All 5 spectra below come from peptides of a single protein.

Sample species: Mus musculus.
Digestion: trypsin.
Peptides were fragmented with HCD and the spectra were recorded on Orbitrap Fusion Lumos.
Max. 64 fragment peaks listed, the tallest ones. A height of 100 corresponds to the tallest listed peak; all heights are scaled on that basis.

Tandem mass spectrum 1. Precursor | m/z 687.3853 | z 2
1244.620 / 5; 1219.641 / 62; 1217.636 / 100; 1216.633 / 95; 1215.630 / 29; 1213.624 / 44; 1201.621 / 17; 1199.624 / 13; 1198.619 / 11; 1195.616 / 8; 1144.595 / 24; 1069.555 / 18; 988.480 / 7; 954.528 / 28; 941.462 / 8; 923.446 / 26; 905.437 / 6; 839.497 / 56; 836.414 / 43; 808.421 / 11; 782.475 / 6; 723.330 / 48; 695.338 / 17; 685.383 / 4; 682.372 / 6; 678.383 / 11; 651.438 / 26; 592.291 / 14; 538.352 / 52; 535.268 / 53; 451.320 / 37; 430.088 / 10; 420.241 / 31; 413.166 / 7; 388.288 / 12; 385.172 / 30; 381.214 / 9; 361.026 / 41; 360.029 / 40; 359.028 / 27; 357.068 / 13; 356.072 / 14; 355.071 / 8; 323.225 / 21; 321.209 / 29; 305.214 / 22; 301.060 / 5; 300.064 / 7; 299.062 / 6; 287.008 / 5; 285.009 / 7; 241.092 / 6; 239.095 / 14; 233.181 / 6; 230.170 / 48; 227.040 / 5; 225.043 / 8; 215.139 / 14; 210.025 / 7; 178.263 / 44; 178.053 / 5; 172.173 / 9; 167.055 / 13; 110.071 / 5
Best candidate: [TMTpro]-DDGMLSK[TMTpro]
ID confidence: secure, 99%
Also possible: none in contention
Marked peaks:
1244.620 / 5 (n/a); 1219.641 / 62 (n/a); 1217.636 / 100 (n/a); 1216.633 / 95 (n/a); 1215.630 / 29 (n/a); 1213.624 / 44 (n/a); 1201.621 / 17 (n/a); 1199.624 / 13 (n/a); 1198.619 / 11 (n/a); 1195.616 / 8 (n/a); 1144.595 / 24 (n/a); 1069.555 / 18 (n/a); 988.480 / 7 (n/a); 954.528 / 28 (y6); 941.462 / 8 (n/a); 923.446 / 26 (b6); 905.437 / 6 (b6-H2O); 839.497 / 56 (y5); 836.414 / 43 (b5); 808.421 / 11 (a5); 782.475 / 6 (y4); 723.330 / 48 (b4); 695.338 / 17 (a4); 685.383 / 4 (n/a); 682.372 / 6 (n/a); 678.383 / 11 (prec-H2O^2); 651.438 / 26 (y3); 592.291 / 14 (b3); 538.352 / 52 (y2); 535.268 / 53 (b2); 451.320 / 37 (y1); 430.088 / 10 (n/a); 420.241 / 31 (b1); 413.166 / 7 (n/a); 388.288 / 12 (n/a); 385.172 / 30 (n/a); 381.214 / 9 (n/a); 361.026 / 41 (n/a); 360.029 / 40 (n/a); 359.028 / 27 (n/a); 357.068 / 13 (n/a); 356.072 / 14 (n/a); 355.071 / 8 (n/a); 323.225 / 21 (n/a); 321.209 / 29 (n/a); 305.214 / 22 (intact tag); 301.060 / 5 (n/a); 300.064 / 7 (n/a); 299.062 / 6 (n/a); 287.008 / 5 (n/a); 285.009 / 7 (n/a); 241.092 / 6 (n/a); 239.095 / 14 (n/a); 233.181 / 6 (n/a); 230.170 / 48 (n/a); 227.040 / 5 (n/a); 225.043 / 8 (n/a); 215.139 / 14 (n/a); 210.025 / 7 (n/a); 178.263 / 44 (n/a); 178.053 / 5 (n/a); 172.173 / 9 (n/a); 167.055 / 13 (n/a); 110.071 / 5 (n/a)

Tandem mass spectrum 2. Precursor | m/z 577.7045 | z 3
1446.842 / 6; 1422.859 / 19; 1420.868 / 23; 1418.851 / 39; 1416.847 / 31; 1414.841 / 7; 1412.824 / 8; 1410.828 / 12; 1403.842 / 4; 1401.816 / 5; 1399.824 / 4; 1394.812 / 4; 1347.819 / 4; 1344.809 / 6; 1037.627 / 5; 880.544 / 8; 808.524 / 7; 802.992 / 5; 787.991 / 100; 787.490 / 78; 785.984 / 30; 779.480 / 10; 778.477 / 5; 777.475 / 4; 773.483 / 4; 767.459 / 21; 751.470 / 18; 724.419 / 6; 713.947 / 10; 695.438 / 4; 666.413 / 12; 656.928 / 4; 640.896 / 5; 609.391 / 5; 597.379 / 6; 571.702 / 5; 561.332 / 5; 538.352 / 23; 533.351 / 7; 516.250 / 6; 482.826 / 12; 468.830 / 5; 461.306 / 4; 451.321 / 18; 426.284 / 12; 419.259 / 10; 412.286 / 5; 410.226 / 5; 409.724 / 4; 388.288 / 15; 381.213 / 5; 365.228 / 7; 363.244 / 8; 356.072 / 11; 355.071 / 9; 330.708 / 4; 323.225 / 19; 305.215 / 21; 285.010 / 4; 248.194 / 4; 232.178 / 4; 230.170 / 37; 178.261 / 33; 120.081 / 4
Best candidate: [TMTpro]-NK[TMTpro]LTQSK[TMTpro]
ID confidence: secure, 99%
Also possible: none in contention
Marked peaks:
1446.842 / 6 (n/a); 1422.859 / 19 (n/a); 1420.868 / 23 (n/a); 1418.851 / 39 (n/a); 1416.847 / 31 (n/a); 1414.841 / 7 (n/a); 1412.824 / 8 (n/a); 1410.828 / 12 (n/a); 1403.842 / 4 (n/a); 1401.816 / 5 (n/a); 1399.824 / 4 (n/a); 1394.812 / 4 (n/a); 1347.819 / 4 (n/a); 1344.809 / 6 (n/a); 1037.627 / 5 (n/a); 880.544 / 8 (y5); 808.524 / 7 (n/a); 802.992 / 5 (n/a); 787.991 / 100 (n/a); 787.490 / 78 (n/a); 785.984 / 30 (n/a); 779.480 / 10 (n/a); 778.477 / 5 (n/a); 777.475 / 4 (n/a); 773.483 / 4 (n/a); 767.459 / 21 (y4); 751.470 / 18 (n/a); 724.419 / 6 (n/a); 713.947 / 10 (n/a); 695.438 / 4 (n/a); 666.413 / 12 (y3); 656.928 / 4 (y6^2); 640.896 / 5 (b6^2); 609.391 / 5 (n/a); 597.379 / 6 (b5^2); 571.702 / 5 (prec-H2O^3); 561.332 / 5 (n/a); 538.352 / 23 (y2); 533.351 / 7 (b4^2); 516.250 / 6 (n/a); 482.826 / 12 (b3^2); 468.830 / 5 (n/a); 461.306 / 4 (n/a); 451.321 / 18 (y1); 426.284 / 12 (b2^2); 419.259 / 10 (b1); 412.286 / 5 (n/a); 410.226 / 5 (n/a); 409.724 / 4 (n/a); 388.288 / 15 (n/a); 381.213 / 5 (n/a); 365.228 / 7 (n/a); 363.244 / 8 (n/a); 356.072 / 11 (n/a); 355.071 / 9 (n/a); 330.708 / 4 (n/a); 323.225 / 19 (n/a); 305.215 / 21 (intact tag); 285.010 / 4 (n/a); 248.194 / 4 (n/a); 232.178 / 4 (n/a); 230.170 / 37 (n/a); 178.261 / 33 (n/a); 120.081 / 4 (n/a)

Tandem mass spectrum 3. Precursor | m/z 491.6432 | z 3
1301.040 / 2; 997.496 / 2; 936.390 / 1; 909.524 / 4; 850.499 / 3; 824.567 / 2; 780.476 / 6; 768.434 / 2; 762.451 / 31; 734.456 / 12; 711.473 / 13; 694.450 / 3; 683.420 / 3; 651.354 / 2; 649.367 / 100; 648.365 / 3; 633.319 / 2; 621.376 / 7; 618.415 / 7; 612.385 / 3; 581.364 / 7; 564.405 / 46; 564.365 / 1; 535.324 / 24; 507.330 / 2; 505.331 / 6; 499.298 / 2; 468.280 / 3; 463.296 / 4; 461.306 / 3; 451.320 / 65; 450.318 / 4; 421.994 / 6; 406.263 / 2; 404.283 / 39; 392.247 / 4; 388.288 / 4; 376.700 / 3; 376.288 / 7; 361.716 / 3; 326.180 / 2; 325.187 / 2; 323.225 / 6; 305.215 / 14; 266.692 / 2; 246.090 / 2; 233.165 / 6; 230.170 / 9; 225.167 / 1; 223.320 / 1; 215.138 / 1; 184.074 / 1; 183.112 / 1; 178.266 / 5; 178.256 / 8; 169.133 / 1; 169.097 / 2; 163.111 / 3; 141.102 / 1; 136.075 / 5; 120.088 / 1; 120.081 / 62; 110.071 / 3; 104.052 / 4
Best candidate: [TMTpro]-VMNIFLK[TMTpro]
ID confidence: secure, 99%
Also possible: none in contention
Marked peaks:
1301.040 / 2 (n/a); 997.496 / 2 (n/a); 936.390 / 1 (n/a); 909.524 / 4 (b5); 850.499 / 3 (n/a); 824.567 / 2 (n/a); 780.476 / 6 (n/a); 768.434 / 2 (n/a); 762.451 / 31 (b4); 734.456 / 12 (a4); 711.473 / 13 (y3); 694.450 / 3 (y3-NH3); 683.420 / 3 (n/a); 651.354 / 2 (n/a); 649.367 / 100 (b3); 648.365 / 3 (n/a); 633.319 / 2 (n/a); 621.376 / 7 (a3); 618.415 / 7 (n/a); 612.385 / 3 (n/a); 581.364 / 7 (n/a); 564.405 / 46 (y2); 564.365 / 1 (n/a); 535.324 / 24 (b2); 507.330 / 2 (a2); 505.331 / 6 (n/a); 499.298 / 2 (n/a); 468.280 / 3 (n/a); 463.296 / 4 (n/a); 461.306 / 3 (n/a); 451.320 / 65 (y1); 450.318 / 4 (n/a); 421.994 / 6 (n/a); 406.263 / 2 (n/a); 404.283 / 39 (b1); 392.247 / 4 (n/a); 388.288 / 4 (n/a); 376.700 / 3 (n/a); 376.288 / 7 (a1); 361.716 / 3 (n/a); 326.180 / 2 (n/a); 325.187 / 2 (n/a); 323.225 / 6 (n/a); 305.215 / 14 (intact tag); 266.692 / 2 (n/a); 246.090 / 2 (MN internal); 233.165 / 6 (n/a); 230.170 / 9 (n/a); 225.167 / 1 (n/a); 223.320 / 1 (n/a); 215.138 / 1 (n/a); 184.074 / 1 (n/a); 183.112 / 1 (n/a); 178.266 / 5 (n/a); 178.256 / 8 (n/a); 169.133 / 1 (n/a); 169.097 / 2 (n/a); 163.111 / 3 (n/a); 141.102 / 1 (n/a); 136.075 / 5 (n/a); 120.088 / 1 (n/a); 120.081 / 62 (Imm-F); 110.071 / 3 (n/a); 104.052 / 4 (Imm-M)

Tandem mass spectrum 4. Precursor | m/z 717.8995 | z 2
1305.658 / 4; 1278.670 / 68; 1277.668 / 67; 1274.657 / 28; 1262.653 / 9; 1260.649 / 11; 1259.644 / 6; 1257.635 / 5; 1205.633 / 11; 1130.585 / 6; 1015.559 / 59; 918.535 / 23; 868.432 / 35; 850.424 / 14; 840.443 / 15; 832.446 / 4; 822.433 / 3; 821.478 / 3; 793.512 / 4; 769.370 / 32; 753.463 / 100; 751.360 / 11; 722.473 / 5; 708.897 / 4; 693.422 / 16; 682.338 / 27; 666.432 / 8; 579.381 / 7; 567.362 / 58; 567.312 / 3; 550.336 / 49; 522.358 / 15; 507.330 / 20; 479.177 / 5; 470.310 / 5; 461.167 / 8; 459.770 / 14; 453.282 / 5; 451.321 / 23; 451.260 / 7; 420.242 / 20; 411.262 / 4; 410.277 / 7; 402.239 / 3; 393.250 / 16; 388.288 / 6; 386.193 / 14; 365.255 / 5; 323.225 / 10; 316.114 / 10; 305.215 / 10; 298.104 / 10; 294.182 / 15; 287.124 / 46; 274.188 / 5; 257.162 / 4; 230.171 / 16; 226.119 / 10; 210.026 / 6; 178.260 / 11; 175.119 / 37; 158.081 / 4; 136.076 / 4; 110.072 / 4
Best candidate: [TMTpro]-DFDSVPPVVR
ID confidence: secure, 99%
Also possible: none in contention
Marked peaks:
1305.658 / 4 (n/a); 1278.670 / 68 (n/a); 1277.668 / 67 (n/a); 1274.657 / 28 (n/a); 1262.653 / 9 (n/a); 1260.649 / 11 (n/a); 1259.644 / 6 (n/a); 1257.635 / 5 (n/a); 1205.633 / 11 (n/a); 1130.585 / 6 (n/a); 1015.559 / 59 (y9); 918.535 / 23 (n/a); 868.432 / 35 (b5); 850.424 / 14 (b5-H2O); 840.443 / 15 (a5); 832.446 / 4 (n/a); 822.433 / 3 (n/a); 821.478 / 3 (n/a); 793.512 / 4 (n/a); 769.370 / 32 (b4); 753.463 / 100 (y7); 751.360 / 11 (b4-H2O); 722.473 / 5 (n/a); 708.897 / 4 (prec-H2O^2); 693.422 / 16 (n/a); 682.338 / 27 (b3); 666.432 / 8 (y6); 579.381 / 7 (n/a); 567.362 / 58 (y5); 567.312 / 3 (b2); 550.336 / 49 (y5-NH3); 522.358 / 15 (n/a); 507.330 / 20 (n/a); 479.177 / 5 (n/a); 470.310 / 5 (y4); 461.167 / 8 (n/a); 459.770 / 14 (n/a); 453.282 / 5 (y4-NH3); 451.321 / 23 (n/a); 451.260 / 7 (n/a); 420.242 / 20 (b1); 411.262 / 4 (n/a); 410.277 / 7 (n/a); 402.239 / 3 (n/a); 393.250 / 16 (VPPV internal); 388.288 / 6 (n/a); 386.193 / 14 (n/a); 365.255 / 5 (n/a); 323.225 / 10 (n/a); 316.114 / 10 (n/a); 305.215 / 10 (intact tag); 298.104 / 10 (n/a); 294.182 / 15 (VPP internal); 287.124 / 46 (n/a); 274.188 / 5 (y2); 257.162 / 4 (y2-NH3); 230.171 / 16 (n/a); 226.119 / 10 (n/a); 210.026 / 6 (n/a); 178.260 / 11 (n/a); 175.119 / 37 (y1); 158.081 / 4 (n/a); 136.076 / 4 (n/a); 110.072 / 4 (n/a)

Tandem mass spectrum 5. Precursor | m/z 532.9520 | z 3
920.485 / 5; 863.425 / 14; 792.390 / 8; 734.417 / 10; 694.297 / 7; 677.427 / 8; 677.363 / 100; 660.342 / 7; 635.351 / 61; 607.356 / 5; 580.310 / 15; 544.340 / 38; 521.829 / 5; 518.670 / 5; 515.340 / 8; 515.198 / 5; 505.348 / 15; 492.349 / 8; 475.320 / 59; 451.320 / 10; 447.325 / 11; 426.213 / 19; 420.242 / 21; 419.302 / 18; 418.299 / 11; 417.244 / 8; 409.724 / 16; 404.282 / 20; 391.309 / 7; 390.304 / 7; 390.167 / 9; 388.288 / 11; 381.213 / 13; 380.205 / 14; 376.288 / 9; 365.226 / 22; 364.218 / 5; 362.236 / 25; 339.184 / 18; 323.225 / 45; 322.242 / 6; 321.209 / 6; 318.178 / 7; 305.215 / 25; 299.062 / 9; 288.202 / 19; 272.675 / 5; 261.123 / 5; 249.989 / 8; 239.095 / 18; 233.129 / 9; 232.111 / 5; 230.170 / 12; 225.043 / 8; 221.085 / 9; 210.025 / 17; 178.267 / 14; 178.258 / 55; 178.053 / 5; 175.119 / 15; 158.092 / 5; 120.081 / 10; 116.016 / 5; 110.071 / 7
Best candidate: [TMTpro]-GIC[Carbamidomethyl]VADPYEIR
ID confidence: secure, 99%
Also possible: none in contention
Marked peaks:
920.485 / 5 (b6); 863.425 / 14 (y7); 792.390 / 8 (y6); 734.417 / 10 (b4); 694.297 / 7 (n/a); 677.427 / 8 (n/a); 677.363 / 100 (y5); 660.342 / 7 (n/a); 635.351 / 61 (b3); 607.356 / 5 (a3); 580.310 / 15 (y4); 544.340 / 38 (n/a); 521.829 / 5 (n/a); 518.670 / 5 (n/a); 515.340 / 8 (n/a); 515.198 / 5 (n/a); 505.348 / 15 (n/a); 492.349 / 8 (n/a); 475.320 / 59 (b2); 451.320 / 10 (n/a); 447.325 / 11 (a2); 426.213 / 19 (n/a); 420.242 / 21 (n/a); 419.302 / 18 (n/a); 418.299 / 11 (n/a); 417.244 / 8 (y3); 409.724 / 16 (n/a); 404.282 / 20 (n/a); 391.309 / 7 (n/a); 390.304 / 7 (n/a); 390.167 / 9 (PYE internal); 388.288 / 11 (n/a); 381.213 / 13 (n/a); 380.205 / 14 (n/a); 376.288 / 9 (n/a); 365.226 / 22 (n/a); 364.218 / 5 (n/a); 362.236 / 25 (b1); 339.184 / 18 (y5^2); 323.225 / 45 (n/a); 322.242 / 6 (n/a); 321.209 / 6 (n/a); 318.178 / 7 (n/a); 305.215 / 25 (intact tag); 299.062 / 9 (n/a); 288.202 / 19 (y2); 272.675 / 5 (n/a); 261.123 / 5 (n/a); 249.989 / 8 (n/a); 239.095 / 18 (n/a); 233.129 / 9 (n/a); 232.111 / 5 (n/a); 230.170 / 12 (n/a); 225.043 / 8 (n/a); 221.085 / 9 (n/a); 210.025 / 17 (n/a); 178.267 / 14 (n/a); 178.258 / 55 (n/a); 178.053 / 5 (n/a); 175.119 / 15 (y1); 158.092 / 5 (y1-NH3); 120.081 / 10 (n/a); 116.016 / 5 (n/a); 110.071 / 7 (n/a)

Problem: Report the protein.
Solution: Complement C3 (C3, P01027).